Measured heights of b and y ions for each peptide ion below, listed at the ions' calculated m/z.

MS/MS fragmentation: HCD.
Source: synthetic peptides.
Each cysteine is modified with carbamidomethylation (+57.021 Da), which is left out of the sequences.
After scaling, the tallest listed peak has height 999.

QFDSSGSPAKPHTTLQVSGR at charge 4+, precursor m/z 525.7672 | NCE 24
175.119 18 y1
209.624 25 y4²⁺
232.140 45 y2
273.653 34 y5²⁺
276.134 61 b2
319.172 324 y3
330.195 43 y6²⁺
380.719 17 y7²⁺
418.241 405 y4
431.243 48 y8²⁺
447.546 15 b13³⁺
464.597 315 y13³⁺
481.228 23 b14³⁺
493.607 68 y14³⁺
512.615 255 y15³⁺
518.923 53 b15³⁺
541.625 431 y16³⁺
546.299 332 y5
548.299 83 y10²⁺
561.609 24 b16³⁺
570.636 539 y17³⁺
608.978 999 y18³⁺
612.346 40 y11²⁺
620.291 28 b12²⁺
622.247 28 b6
647.865 43 y12²⁺
658.001 145 y19³⁺
659.383 163 y6
696.391 491 y13²⁺
709.279 15 b7
721.339 14 b14²⁺
739.907 39 y14²⁺
760.431 86 y7
768.418 94 y15²⁺
777.881 69 b15²⁺
811.934 42 y16²⁺
841.910 15 b16²⁺
855.450 9 y17²⁺
861.479 20 y8
1095.591 18 y10

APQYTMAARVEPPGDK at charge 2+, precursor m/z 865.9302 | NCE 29
147.113 41 y1
169.097 88 b2
262.140 35 y2
297.156 74 b3
416.214 157 y4
460.219 35 b4
513.267 999 y5
561.267 65 b5
609.800 22 b11²⁺
658.327 65 b12²⁺
717.856 28 y13²⁺
735.364 27 b14²⁺
781.885 154 y14²⁺
792.877 79 b15²⁺
830.412 538 y15²⁺
897.479 35 y8
968.516 86 y9
1039.553 151 y10
1089.551 87 b10
1170.594 159 y11
1218.594 899 b11
1271.641 194 y12
1315.646 38 b12
1434.705 138 y13
1562.763 70 y14
1584.748 34 b15

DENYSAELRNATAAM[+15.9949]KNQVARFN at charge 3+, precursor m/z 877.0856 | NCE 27
133.061 100 y1
245.077 611 b2
359.120 761 b3
436.230 185 y3
488.770 308 y8²⁺
507.267 399 y4
522.183 232 b4
562.287 253 y9²⁺
596.765 81 b10²⁺
597.806 93 y10²⁺
606.336 324 y5
633.325 192 y11²⁺
682.807 75 b12²⁺
683.848 112 y12²⁺
718.326 103 b13²⁺
734.394 366 y6
848.437 999 y7
854.439 129 y15²⁺
910.981 285 y16²⁺
948.431 199 b17²⁺
975.502 190 y17²⁺
976.532 346 y8
1011.021 309 y18²⁺
1012.461 117 b18²⁺
1054.537 656 y19²⁺
1123.568 121 y9
1136.069 271 y20²⁺
1193.090 173 y21²⁺
1194.605 105 y10
1364.608 110 b12

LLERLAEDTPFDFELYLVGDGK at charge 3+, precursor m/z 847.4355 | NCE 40
147.113 354 y1
204.134 649 y2
227.175 375 b2
319.161 152 y3
376.183 744 y4
475.251 509 y5
512.319 89 b4
588.335 338 y6
696.440 110 b6
751.398 284 y7
825.483 222 b7
864.483 197 y8
940.510 999 b8
993.525 96 y9
1041.557 447 b9
1400.706 164 b12

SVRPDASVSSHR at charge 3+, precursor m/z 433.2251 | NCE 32
175.119 213 y1
187.108 49 b2
200.109 32 y3²⁺
243.625 106 y4²⁺
312.178 70 y2
313.666 39 b6²⁺
343.209 69 b3
357.182 53 b7²⁺
399.210 231 y3
486.242 999 y4
555.289 292 b5
556.284 114 y10²⁺
585.310 199 y5
626.326 300 b6
672.342 84 y6
713.358 547 b7
812.426 68 b8

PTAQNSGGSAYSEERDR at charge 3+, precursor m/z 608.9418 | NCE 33
175.119 167 y1
199.108 247 b2
223.627 24 y3²⁺
270.145 79 b3
288.148 37 y4²⁺
290.146 17 y2
396.186 13 y6²⁺
398.203 76 b4
446.247 18 y3
477.717 18 y7²⁺
512.246 23 b5
513.236 69 y8²⁺
556.752 28 y9²⁺
575.290 28 y4
585.263 68 y10²⁺
599.278 10 b6
613.773 301 y11²⁺
657.289 401 y12²⁺
704.332 5 y5
713.321 3 b8
714.311 643 y13²⁺
768.340 5 b15²⁺
778.340 354 y14²⁺
791.364 14 y6
813.859 999 y15²⁺
825.853 24 b16²⁺
864.383 687 y16²⁺
871.390 8 b10
954.428 7 y7
1226.540 4 y11
1313.572 4 y12
1427.615 3 y13

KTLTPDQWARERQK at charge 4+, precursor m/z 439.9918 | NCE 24
147.113 15 y1
216.140 10 y3²⁺
222.644 18 b4²⁺
230.150 36 b2
271.171 7 b5²⁺
325.182 30 y7³⁺
328.684 22 b6²⁺
343.234 237 b3
358.712 10 y5²⁺
367.869 118 y8³⁺
392.714 10 b7²⁺
394.230 154 y6²⁺
438.562 999 y10³⁺
444.282 373 b4
472.244 95 y11³⁺
487.270 574 y7²⁺
509.939 23 y12³⁺
537.618 111 b13³⁺
543.622 91 y13³⁺
551.299 477 y8²⁺
608.813 310 y9²⁺
656.361 91 b6
657.339 746 y10²⁺
663.844 4 b11²⁺
707.863 118 y11²⁺
764.405 5 y12²⁺
784.420 16 b7

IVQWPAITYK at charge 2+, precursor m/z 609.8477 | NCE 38
147.113 196 y1
213.160 253 b2
310.176 171 y2
341.218 186 b3
346.703 111 y6²⁺
411.224 431 y3
524.308 169 y4
527.298 27 b4
595.345 125 y5
692.398 999 y6
878.477 258 y7
1006.536 42 y8
1105.604 22 y9

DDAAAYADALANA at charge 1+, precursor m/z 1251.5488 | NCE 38
204.098 36 y2
231.061 213 b2
302.098 999 b3
373.135 870 b4
444.173 508 b5
607.236 105 b6
678.273 29 b7
793.300 29 b8
864.337 17 b9

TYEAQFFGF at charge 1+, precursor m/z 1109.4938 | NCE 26
166.086 16 y1
223.108 46 y2
265.118 287 b2
370.176 111 y3
394.161 494 b3
465.198 437 b4
517.245 182 y4
593.257 532 b5
645.303 222 y5
716.340 108 y6
740.325 999 b6
845.383 57 y7
887.393 439 b7
944.415 159 b8

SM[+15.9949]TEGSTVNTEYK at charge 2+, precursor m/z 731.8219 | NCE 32
147.113 114 y1
235.075 879 b2
310.176 342 y2
336.122 227 b3
439.219 102 y3
465.165 56 b4
522.186 18 b5
540.266 205 y4
654.309 431 y5
753.378 195 y6
854.425 260 y7
941.457 257 y8
998.479 999 y9
1127.521 413 y10
1228.569 883 y11

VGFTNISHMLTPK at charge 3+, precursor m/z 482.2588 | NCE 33
147.113 175 y1
157.097 291 b2
244.166 999 y2
304.166 24 b3
345.213 253 y3
363.702 53 y6²⁺
407.218 72 y7²⁺
458.297 69 y4
463.760 55 y8²⁺
520.781 175 y9²⁺
571.305 399 y10²⁺
589.338 148 y5
644.840 113 y11²⁺
673.350 419 y12²⁺
726.397 180 y6
813.429 607 y7
926.513 167 y8
1040.556 161 y9
1141.603 100 y10

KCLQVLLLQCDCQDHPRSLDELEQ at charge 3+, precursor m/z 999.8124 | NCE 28
147.076 618 y1
276.119 138 y2
289.133 512 b2
389.203 43 y3
402.217 172 b3
530.276 197 b4
612.304 319 y10²⁺
629.344 497 b5
742.428 502 b6
813.862 242 y13²⁺
855.512 504 b7
871.376 74 y14²⁺
956.447 450 b15²⁺
968.596 337 b8
1015.421 220 y16²⁺
1071.963 430 y17²⁺
1083.024 54 b17²⁺
1086.543 999 y9
1096.655 91 b9
1128.505 397 y18²⁺
1185.047 505 y19²⁺
1223.601 262 y10
1234.581 263 y20²⁺
1240.596 133 b20²⁺
1298.610 145 y21²⁺
1305.117 187 b21²⁺
1338.628 70 y11
1355.152 235 y22²⁺
1361.659 158 b22²⁺
1371.712 84 b11
1426.180 93 b23²⁺
1435.167 154 y23²⁺